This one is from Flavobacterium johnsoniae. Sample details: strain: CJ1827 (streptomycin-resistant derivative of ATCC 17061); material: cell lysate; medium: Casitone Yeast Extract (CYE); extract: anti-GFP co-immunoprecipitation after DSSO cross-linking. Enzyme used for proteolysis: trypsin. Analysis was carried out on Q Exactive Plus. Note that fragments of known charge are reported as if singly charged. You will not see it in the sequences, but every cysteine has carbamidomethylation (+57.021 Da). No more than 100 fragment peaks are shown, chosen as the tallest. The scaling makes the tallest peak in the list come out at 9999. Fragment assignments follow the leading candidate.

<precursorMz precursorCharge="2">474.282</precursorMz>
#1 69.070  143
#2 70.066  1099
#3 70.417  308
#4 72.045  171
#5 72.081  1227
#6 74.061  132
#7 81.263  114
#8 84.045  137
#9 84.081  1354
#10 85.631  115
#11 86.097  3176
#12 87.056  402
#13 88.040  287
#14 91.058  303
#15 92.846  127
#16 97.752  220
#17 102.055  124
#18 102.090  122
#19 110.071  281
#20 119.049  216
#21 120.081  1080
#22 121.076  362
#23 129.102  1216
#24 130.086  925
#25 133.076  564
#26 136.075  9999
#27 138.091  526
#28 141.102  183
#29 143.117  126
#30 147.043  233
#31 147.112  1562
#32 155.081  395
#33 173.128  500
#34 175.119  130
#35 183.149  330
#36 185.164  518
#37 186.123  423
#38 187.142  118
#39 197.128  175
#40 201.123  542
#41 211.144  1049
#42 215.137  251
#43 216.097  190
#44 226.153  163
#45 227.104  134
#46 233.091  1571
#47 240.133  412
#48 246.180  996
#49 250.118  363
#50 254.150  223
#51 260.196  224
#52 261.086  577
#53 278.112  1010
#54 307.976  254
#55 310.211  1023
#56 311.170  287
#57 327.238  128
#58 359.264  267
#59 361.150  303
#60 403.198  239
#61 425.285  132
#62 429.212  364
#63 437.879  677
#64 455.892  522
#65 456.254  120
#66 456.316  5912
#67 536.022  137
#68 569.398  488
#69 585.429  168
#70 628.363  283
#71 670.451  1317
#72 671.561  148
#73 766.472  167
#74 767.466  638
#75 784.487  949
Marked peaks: y1 +K (147.112), y2 +V (246.180), y3 +L (359.264), y4 +P (456.316), y5 +I (569.398), y6 +T (670.451), y7 +N (784.487), b2 +YN (278.112), y1-H2O (129.102), y1-NH3 (130.086), y7-H2O (766.472), y7-NH3 (767.466), b2-NH3 (261.086), b3-H2O (361.150), a2 (250.118), internal-IP-CO (183.149), internal-TI-CO (187.142), internal-TI-H2O (197.128), internal-IP (211.144), internal-TI (215.137), internal-NT (216.097), internal-PLV (310.211), imm. P (70.066), imm. V (72.081), imm. T (74.061), imm. K-NH3 (84.081), imm. L/I (86.097), imm. N (87.056), imm. Y (136.075)
First choice: YNTIPLVK - 99%
Modifications: none | Bond coverage: 7 of 7 | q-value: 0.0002 | Stretches of unproven order: none